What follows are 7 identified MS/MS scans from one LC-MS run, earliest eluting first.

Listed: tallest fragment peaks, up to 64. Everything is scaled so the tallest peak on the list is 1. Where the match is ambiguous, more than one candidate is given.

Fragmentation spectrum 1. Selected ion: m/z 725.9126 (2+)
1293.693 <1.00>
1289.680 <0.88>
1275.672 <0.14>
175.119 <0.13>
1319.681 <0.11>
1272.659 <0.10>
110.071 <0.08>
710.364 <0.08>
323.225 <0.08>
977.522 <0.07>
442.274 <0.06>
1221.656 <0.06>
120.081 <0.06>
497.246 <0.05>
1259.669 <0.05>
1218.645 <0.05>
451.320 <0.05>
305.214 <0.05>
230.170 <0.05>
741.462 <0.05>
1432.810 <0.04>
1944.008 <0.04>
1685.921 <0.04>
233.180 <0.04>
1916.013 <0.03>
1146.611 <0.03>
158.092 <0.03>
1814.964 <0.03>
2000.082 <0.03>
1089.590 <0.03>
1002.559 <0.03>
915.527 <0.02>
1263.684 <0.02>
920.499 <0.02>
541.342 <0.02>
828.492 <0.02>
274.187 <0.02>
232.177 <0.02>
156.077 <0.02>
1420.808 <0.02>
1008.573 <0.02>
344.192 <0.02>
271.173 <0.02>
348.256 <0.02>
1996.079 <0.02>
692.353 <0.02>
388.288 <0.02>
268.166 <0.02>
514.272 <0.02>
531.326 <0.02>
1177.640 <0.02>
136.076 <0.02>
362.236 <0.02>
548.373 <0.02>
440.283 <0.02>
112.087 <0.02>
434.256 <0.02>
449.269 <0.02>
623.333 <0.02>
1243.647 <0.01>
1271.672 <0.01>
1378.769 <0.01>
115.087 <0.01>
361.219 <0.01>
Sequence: [TMTpro]-GSSSSPLGISVR (99%)
Monoisotopic mass: 1449.8112 Da
Backbone bonds with an ion: 10 of 11
Taxon: Rattus norvegicus
Precursor neutral mass: 1449.811 Da
Fragment assignments: 175.119 is y(1); 710.364 is b(5); 977.522 is b(8); 305.214 is intact tag; 741.462 is y(7); 158.092 is y(1)-NH3; 1089.590 is y(11); 1002.559 is y(10); 915.527 is y(9); 920.499 is b(7); 828.492 is y(8); 274.187 is y(2); 344.192 is y(3)-NH3; 692.353 is b(5)-H2O; 531.326 is y(5); 1177.640 is b(10); 362.236 is b(1); 112.087 is imm R-NH3; 449.269 is b(2); 623.333 is b(4); 361.219 is y(3)

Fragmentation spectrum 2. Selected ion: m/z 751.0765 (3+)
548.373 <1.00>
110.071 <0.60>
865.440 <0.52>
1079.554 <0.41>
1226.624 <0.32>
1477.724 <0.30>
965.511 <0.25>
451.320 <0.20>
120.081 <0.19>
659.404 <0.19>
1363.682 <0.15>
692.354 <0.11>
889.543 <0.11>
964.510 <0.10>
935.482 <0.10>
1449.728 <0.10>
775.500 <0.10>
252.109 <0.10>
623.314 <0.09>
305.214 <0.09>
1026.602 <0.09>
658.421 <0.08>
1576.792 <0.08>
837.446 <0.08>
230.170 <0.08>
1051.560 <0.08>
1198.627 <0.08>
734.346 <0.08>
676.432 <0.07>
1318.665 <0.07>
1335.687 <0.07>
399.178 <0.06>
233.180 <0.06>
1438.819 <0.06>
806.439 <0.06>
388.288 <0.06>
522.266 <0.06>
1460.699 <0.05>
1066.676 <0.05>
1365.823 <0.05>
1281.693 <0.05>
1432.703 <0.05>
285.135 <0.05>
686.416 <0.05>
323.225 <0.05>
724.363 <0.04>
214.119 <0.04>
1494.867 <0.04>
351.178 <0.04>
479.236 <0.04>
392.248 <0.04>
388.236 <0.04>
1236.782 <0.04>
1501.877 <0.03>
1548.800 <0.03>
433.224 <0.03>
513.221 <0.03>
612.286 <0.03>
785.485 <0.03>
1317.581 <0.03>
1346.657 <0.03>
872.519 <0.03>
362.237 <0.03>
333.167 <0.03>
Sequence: [TMTpro]-GC[Carbamidomethyl]TEIVNFHNVQPK[TMTpro] (99%)
Monoisotopic mass: 2250.2076 Da
Backbone bonds with an ion: 11 of 13
Precursor neutral mass: 2250.208 Da
Fragment assignments: 548.373 is y(2); 110.071 is imm H; 865.440 is b(5); 451.320 is y(1); 120.081 is imm F; 659.404 is y(3)-NH3; 889.543 is y(5); 964.510 is b(6); 775.500 is y(4); 252.109 is HN internal; 623.314 is b(3); 305.214 is intact tag; 1026.602 is y(6); 658.421 is y(3)-H2O; 837.446 is a(5); 734.346 is b(4)-H2O; 676.432 is y(3); 399.178 is NFH internal; 806.439 is y(11)-NH3++; 522.266 is b(2); 285.135 is FH internal; 214.119 is VN internal; 351.178 is HNV internal; 479.236 is HNVQ internal; 513.221 is NFHN internal; 872.519 is y(5)-NH3; 362.237 is b(1)

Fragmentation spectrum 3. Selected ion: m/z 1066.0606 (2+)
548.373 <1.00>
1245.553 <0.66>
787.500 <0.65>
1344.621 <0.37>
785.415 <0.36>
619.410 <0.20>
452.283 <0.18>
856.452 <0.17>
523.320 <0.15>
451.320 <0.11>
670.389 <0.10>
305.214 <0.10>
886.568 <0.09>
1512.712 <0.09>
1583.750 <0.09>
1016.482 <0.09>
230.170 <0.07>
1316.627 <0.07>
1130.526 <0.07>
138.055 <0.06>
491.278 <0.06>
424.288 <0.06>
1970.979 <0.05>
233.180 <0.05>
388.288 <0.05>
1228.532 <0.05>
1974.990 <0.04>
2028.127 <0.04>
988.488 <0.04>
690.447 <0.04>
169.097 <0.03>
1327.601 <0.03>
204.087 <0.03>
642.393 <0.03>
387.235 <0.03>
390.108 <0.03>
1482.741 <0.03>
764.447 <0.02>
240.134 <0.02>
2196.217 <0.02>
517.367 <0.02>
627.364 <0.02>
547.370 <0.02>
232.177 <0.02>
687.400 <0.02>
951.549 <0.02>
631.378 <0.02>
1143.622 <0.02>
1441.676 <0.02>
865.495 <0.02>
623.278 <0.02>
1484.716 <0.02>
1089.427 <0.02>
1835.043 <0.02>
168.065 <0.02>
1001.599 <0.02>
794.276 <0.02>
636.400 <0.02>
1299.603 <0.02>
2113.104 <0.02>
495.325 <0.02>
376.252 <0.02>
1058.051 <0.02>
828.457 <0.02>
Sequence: [TMTpro]-FAFDAC[Carbamidomethyl]NDVPAAPK[TMTpro] (99%)
Monoisotopic mass: 2130.1065 Da
Backbone bonds with an ion: 13 of 13
Precursor neutral mass: 2130.107 Da
Fragment assignments: 548.373 is y(2); 1245.553 is b(8); 787.500 is y(5); 1344.621 is b(9); 785.415 is b(4); 619.410 is y(3); 452.283 is b(1); 856.452 is b(5); 523.320 is b(2); 451.320 is y(1); 670.389 is b(3); 305.214 is intact tag; 886.568 is y(6); 1512.712 is b(11); 1583.750 is b(12); 1016.482 is b(6); 1316.627 is a(9); 1130.526 is b(7); 424.288 is a(1); 1228.532 is b(8)-NH3; 988.488 is a(6); 690.447 is y(4); 169.097 is PA internal; 1327.601 is b(9)-NH3; 642.393 is a(3); 390.108 is C[Carbamidomethyl]ND internal; 240.134 is PAA internal; 1441.676 is b(10); 1484.716 is a(11); 1001.599 is y(7); 495.325 is a(2); 828.457 is a(5)

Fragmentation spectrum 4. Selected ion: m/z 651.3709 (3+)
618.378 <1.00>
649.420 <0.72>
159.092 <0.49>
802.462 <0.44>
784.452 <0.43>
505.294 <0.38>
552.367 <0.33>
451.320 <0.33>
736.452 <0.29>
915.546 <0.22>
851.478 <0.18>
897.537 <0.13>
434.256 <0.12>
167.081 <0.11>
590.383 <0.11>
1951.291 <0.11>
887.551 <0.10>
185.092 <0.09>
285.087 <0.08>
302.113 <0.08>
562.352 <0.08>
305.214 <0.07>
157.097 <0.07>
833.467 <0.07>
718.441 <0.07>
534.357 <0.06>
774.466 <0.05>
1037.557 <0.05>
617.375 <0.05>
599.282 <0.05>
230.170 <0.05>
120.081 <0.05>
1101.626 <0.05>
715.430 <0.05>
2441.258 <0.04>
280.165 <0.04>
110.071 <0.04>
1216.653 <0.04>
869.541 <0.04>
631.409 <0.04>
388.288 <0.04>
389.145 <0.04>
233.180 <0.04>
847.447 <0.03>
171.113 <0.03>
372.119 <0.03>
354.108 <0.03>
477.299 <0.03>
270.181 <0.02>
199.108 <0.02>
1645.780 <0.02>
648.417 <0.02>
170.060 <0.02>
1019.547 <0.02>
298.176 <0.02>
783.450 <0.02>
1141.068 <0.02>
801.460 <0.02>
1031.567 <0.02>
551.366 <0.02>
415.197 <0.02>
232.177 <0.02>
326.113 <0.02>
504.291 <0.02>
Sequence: [TMTpro]-EALPSIWDSPTK[TMTpro] (99%)
Monoisotopic mass: 1951.0912 Da
Backbone bonds with an ion: 11 of 11
Taxon: Rattus norvegicus
Precursor neutral mass: 1951.091 Da
Fragment assignments: 618.378 is b(3); 649.420 is y(3); 159.092 is imm W; 802.462 is b(5); 784.452 is b(5)-H2O; 505.294 is b(2); 552.367 is y(2); 451.320 is y(1); 736.452 is y(4); 915.546 is b(6); 851.478 is y(5); 897.537 is b(6)-H2O; 434.256 is b(1); 167.081 is PS-H2O internal; 590.383 is a(3); 887.551 is a(6); 185.092 is PS internal; 302.113 is WD internal; 305.214 is intact tag; 157.097 is PS-CO internal; 833.467 is y(5)-H2O; 718.441 is y(4)-H2O; 534.357 is y(2)-H2O; 774.466 is a(5); 1037.557 is y(6); 599.282 is PSIWD internal; 1101.626 is b(7); 715.430 is b(4); 280.165 is LPS-H2O internal; 1216.653 is b(8); 631.409 is y(3)-H2O; 389.145 is WDS internal; 171.113 is PT-CO internal; 477.299 is a(2); 199.108 is PT internal; 1019.547 is y(6)-H2O; 298.176 is LPS internal; 415.197 is IWD internal

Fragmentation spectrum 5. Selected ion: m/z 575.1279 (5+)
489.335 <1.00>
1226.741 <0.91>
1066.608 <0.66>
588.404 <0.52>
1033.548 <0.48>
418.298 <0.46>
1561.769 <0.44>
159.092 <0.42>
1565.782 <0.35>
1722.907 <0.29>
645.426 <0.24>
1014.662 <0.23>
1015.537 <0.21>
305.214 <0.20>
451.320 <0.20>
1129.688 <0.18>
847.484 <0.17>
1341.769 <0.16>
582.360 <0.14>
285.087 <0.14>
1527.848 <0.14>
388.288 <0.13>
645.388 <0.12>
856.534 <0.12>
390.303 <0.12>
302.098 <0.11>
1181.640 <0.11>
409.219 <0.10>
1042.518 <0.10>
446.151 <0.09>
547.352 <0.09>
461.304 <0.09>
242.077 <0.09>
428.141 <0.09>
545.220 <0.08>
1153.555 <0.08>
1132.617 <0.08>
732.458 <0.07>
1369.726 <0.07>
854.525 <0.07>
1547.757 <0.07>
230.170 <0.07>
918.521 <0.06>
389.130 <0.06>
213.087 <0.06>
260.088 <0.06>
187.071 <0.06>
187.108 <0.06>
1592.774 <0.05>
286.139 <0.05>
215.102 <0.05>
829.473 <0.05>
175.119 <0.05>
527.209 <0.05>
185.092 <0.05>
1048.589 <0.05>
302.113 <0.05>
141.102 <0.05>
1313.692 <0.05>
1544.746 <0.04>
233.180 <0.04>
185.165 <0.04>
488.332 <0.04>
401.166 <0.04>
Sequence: [TMTpro]-IAVGSDADVVIWDPDK[TMTpro]MK[TMTpro] (99%)
Monoisotopic mass: 2870.6034 Da
Backbone bonds with an ion: 16 of 17
Taxon: Rattus norvegicus
Precursor neutral mass: 2870.603 Da
Fragment assignments: 489.335 is b(2); 1226.741 is y(5); 588.404 is b(3); 1033.548 is b(8); 418.298 is b(1); 159.092 is imm W; 645.426 is b(4); 1014.662 is y(3); 1015.537 is b(8)-H2O; 305.214 is intact tag; 451.320 is y(1); 1129.688 is y(4); 847.484 is b(6); 1341.769 is y(6); 582.360 is y(2); 1527.848 is y(7); 645.388 is PDK[TMTpro] internal; 390.303 is a(1); 302.098 is DAD internal; 242.077 is GSD-H2O internal; 1132.617 is b(9); 732.458 is b(5); 918.521 is b(7); 389.130 is SDAD internal; 213.087 is DP internal; 260.088 is GSD internal; 187.071 is DA internal; 187.108 is DV-CO internal; 286.139 is ADV internal; 215.102 is DV internal; 829.473 is b(6)-H2O; 185.092 is DP-CO internal; 302.113 is WD internal; 401.166 is DADV internal

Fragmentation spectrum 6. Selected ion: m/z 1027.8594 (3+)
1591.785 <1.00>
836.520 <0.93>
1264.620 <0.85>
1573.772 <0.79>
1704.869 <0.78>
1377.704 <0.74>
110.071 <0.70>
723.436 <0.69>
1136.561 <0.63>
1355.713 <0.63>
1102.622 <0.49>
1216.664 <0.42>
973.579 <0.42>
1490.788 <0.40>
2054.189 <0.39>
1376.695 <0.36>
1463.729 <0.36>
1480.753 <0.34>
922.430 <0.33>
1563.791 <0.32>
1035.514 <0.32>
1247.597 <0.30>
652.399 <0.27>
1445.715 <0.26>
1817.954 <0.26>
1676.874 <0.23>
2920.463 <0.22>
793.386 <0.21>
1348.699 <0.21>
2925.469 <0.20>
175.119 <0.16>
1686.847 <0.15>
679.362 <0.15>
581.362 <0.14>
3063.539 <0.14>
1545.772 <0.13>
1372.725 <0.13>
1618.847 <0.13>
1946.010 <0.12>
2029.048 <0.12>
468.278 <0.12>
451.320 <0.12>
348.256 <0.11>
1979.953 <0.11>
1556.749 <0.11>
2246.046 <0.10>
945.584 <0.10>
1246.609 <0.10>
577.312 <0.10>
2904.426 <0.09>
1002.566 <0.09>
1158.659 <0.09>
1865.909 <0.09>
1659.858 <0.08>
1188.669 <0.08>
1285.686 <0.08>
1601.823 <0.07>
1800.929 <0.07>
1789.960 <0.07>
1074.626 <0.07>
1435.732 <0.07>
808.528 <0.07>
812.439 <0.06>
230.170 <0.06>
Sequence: [TMTpro]-YLAALHENC[Carbamidomethyl]SQLIQTIEDTGTIMR (99%)
Monoisotopic mass: 3080.5595 Da
Backbone bonds with an ion: 19 of 23
Taxon: Rattus norvegicus
Precursor neutral mass: 3080.556 Da
Fragment assignments: 1591.785 is b(11); 836.520 is b(5); 1264.620 is y(11); 1573.772 is b(11)-H2O; 1704.869 is b(12); 1377.704 is y(12); 110.071 is imm H; 723.436 is b(4); 1136.561 is y(10); 1102.622 is b(7); 1216.664 is b(8); 973.579 is b(6); 1490.788 is y(13); 1376.695 is b(9); 1463.729 is b(10); 922.430 is y(8); 1563.791 is a(11); 1035.514 is y(9); 1247.597 is y(11)-NH3; 652.399 is b(3); 1445.715 is b(10)-H2O; 1817.954 is b(13); 1676.874 is a(12); 793.386 is y(7); 1348.699 is a(9); 175.119 is y(1); 1686.847 is b(12)-H2O; 581.362 is b(2); 1618.847 is y(14); 1946.010 is b(14); 2029.048 is b(15)-H2O; 468.278 is b(1); 1979.953 is y(17); 2246.046 is y(19); 945.584 is a(6); 1246.609 is y(11)-H2O; 577.312 is y(5); 1865.909 is y(16); 1188.669 is a(8); 1601.823 is y(14)-NH3; 1800.929 is b(13)-NH3; 1789.960 is a(13); 1074.626 is a(7); 1435.732 is a(10); 808.528 is a(5)

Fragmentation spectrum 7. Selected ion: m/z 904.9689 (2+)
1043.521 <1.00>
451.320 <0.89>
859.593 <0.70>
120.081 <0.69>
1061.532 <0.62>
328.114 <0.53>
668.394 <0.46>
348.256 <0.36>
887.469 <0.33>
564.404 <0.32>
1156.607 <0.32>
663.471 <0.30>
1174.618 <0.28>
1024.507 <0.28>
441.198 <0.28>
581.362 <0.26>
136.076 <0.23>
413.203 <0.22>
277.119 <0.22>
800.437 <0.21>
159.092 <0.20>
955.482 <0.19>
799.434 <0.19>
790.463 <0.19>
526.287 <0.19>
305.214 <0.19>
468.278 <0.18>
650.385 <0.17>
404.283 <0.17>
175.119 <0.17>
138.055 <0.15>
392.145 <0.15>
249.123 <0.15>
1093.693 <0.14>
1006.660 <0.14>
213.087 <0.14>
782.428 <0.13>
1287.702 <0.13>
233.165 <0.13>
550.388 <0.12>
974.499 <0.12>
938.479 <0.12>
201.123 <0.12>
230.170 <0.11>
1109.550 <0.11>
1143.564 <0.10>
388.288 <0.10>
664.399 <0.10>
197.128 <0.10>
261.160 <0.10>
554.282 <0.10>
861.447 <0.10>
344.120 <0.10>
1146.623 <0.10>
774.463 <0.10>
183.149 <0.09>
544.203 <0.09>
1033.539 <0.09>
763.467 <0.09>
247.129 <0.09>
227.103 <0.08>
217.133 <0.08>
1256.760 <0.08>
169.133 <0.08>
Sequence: [TMTpro]-YLSMSSSIIFEDI (90%)
Monoisotopic mass: 1807.9238 Da
Backbone bonds with an ion: 5 of 12
Taxon: Rattus norvegicus
Precursor neutral mass: 1807.923 Da
Fragment assignments: 120.081 is imm F; 668.394 is b(3); 581.362 is b(2); 136.076 is imm Y; 955.482 is b(6)-H2O; 799.434 is b(4); 305.214 is intact tag; 468.278 is b(1); 650.385 is b(3)-H2O; 247.129 is y(2)

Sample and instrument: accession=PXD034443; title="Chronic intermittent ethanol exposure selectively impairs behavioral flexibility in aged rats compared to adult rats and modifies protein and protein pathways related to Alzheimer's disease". Sample species: Rattus norvegicus. Experimental condition: material: hippocampus; time: aged (70 weeks old at start); tmt mix: ethanol gavage and water gavage rats; fraction: 17. Protease: trypsin. The mass spectrometer used for acquisition was Q Exactive HF.